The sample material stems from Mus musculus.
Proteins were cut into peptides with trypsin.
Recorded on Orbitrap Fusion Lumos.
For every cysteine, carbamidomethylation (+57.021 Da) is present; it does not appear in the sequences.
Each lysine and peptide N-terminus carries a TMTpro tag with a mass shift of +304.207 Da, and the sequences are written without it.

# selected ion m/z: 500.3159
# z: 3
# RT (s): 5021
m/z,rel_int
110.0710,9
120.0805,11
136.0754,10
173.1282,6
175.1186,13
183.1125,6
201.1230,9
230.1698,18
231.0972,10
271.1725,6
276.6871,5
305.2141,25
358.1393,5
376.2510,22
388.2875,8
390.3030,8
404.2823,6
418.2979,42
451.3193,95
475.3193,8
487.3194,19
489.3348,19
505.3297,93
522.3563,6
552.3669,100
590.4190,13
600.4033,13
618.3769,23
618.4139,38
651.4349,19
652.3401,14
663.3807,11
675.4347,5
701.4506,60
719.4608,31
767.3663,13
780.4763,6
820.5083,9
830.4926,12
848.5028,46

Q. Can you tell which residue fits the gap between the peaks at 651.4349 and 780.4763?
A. Observed 129.0414, residue mass 129.0426, matched to glutamate (E).

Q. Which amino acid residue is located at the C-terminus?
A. K, lysine.

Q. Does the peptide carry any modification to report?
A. No, none to report.

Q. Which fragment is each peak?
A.
ion	m/z
int. SI-28	173.1282
int. SI-18	183.1125
int. SI	201.1230
int. TE	231.0972
y2^2	276.6871
cleaved tag	305.2141
a1	390.3030
b1	418.2979
y1	451.3193
b2-18	487.3194
b2	505.3297
y2	552.3669
a3	590.4190
b3-18	600.4033
b3	618.4139
y3	651.4349
b4-18	701.4506
b4	719.4608
y4	780.4763
a5	820.5083
b5-18	830.4926
b5	848.5028

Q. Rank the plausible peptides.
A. LSITEVTK, 99%

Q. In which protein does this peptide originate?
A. Unconventional myosin-Id (Myo1d, Q5SYD0), residues 552 to 559.

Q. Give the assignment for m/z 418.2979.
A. That's b1 at m/z 418.2979, in other words the first residue (L), charge 1+.

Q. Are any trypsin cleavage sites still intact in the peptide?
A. None were missed.

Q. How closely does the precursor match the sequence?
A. Theoretical m/z = 500.3161, thus error = -0.3 ppm.